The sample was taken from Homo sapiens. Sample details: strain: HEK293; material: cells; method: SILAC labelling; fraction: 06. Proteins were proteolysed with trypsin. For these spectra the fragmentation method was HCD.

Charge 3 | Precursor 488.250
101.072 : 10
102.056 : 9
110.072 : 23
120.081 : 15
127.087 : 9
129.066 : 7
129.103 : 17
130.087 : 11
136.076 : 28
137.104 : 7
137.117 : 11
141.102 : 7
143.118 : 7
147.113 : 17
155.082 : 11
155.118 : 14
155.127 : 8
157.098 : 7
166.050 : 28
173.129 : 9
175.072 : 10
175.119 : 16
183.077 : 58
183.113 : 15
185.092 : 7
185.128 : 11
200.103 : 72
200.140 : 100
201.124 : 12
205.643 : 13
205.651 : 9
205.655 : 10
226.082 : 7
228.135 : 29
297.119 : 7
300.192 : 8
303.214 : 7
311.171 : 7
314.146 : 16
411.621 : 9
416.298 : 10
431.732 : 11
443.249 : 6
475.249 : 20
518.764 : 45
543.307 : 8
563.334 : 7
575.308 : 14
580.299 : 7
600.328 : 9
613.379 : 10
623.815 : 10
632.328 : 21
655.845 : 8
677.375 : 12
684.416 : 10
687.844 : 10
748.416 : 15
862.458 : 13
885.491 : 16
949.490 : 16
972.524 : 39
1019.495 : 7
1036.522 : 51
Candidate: AQNISSNANM[Oxidation]LRK, strong
Modifications: oxidation on M10
Matched intensity: 71%
Cleavages seen: 11 of 12
From protein: Cytoskeleton-associated protein 5 (CKAP5, Q14008)
Organism: Homo sapiens
Observed mass: 1461.728 Da
Identified fragments:
  101.072 Imm-Q
  129.103 y1-H2O+
  130.087 y1-NH3+
  147.113 y1+
  173.129 int(IS-CO)
  175.072 int(SS)
  183.077 b2-NH3+
  183.113 int(IS-H2O)
  200.103 b2+
  200.140 y3-NH3++
  201.124 int(IS)
  228.135 int(NI)
  297.119 b3-NH3+
  303.214 y2+
  314.146 b3+
  416.298 y3+
  431.732 y7++
  443.249 y8-CH4SO++
  475.249 y8++
  518.764 y9++
  543.307 y10-CH4SO++
  563.334 y4+
  575.308 y10++
  600.328 y11-CH4SO++
  613.379 y5-CH4SO+
  623.815 y11-NH3++
  632.328 y11++
  677.375 y5+
  684.416 y6-CH4SO+
  687.844 y12-NH3++
  748.416 y6+
  862.458 y7+
  885.491 y8-CH4SO+
  949.490 y8+
  972.524 y9-CH4SO+
  1019.495 y9-NH3+
  1036.522 y9+